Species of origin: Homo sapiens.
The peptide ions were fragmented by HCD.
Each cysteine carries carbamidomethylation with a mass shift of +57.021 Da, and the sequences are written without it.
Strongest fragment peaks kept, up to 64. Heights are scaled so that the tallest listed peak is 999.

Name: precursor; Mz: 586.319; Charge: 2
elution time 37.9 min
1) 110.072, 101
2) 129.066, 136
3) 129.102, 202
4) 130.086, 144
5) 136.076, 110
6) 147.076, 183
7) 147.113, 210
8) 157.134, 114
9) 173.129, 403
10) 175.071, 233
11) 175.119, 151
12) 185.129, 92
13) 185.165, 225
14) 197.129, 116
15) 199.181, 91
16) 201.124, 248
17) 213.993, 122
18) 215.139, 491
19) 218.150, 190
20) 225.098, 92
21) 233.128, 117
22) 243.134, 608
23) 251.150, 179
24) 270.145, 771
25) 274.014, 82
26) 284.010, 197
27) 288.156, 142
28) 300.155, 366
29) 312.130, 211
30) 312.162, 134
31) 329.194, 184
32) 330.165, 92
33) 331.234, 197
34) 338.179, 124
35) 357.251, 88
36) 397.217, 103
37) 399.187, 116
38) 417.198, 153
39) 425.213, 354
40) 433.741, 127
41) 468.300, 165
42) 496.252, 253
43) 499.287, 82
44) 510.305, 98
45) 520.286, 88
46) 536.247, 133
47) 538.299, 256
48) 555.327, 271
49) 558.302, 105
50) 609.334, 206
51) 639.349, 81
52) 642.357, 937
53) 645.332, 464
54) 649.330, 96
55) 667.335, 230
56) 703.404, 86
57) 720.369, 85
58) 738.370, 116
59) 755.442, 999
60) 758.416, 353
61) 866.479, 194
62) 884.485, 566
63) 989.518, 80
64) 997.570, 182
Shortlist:
1. SSLELSSHLAK, probability 0.99
Chemical formula: C50H86N14O18 | Calculated mass: 1170.6245 Da | Explained intensity: 62% | Protein: Condensin complex subunit 3 (NCAPG, Q9BPX3) | Residues: 855-865 | Species: Homo sapiens | Neutral mass: 1170.623 Da
Fragment assignments: 110.072 immonium H | 129.102 y1-H2O | 130.086 y1-NH3 | 147.076 a2 | 147.113 y1 | 157.134 int. LA-CO | 175.071 b2 | 185.129 int. LA | 201.124 y2-NH3 | 215.139 int. LE-CO | 218.150 y2 | 225.098 int. SH | 243.134 int. LE | 251.150 int. HL | 270.145 b3-H2O | 288.156 b3 | 312.130 int. SSH | 330.165 int. SLE | 331.234 y3 | 399.187 b4-H2O | 417.198 b4 | 425.213 int. LSSH | 433.741 y8-H2O++ | 499.287 y9++ | 538.299 y5-NH3 | 555.327 y5 | 642.357 y6 | 755.442 y7 | 866.479 y8-H2O | 884.485 y8 | 997.570 y9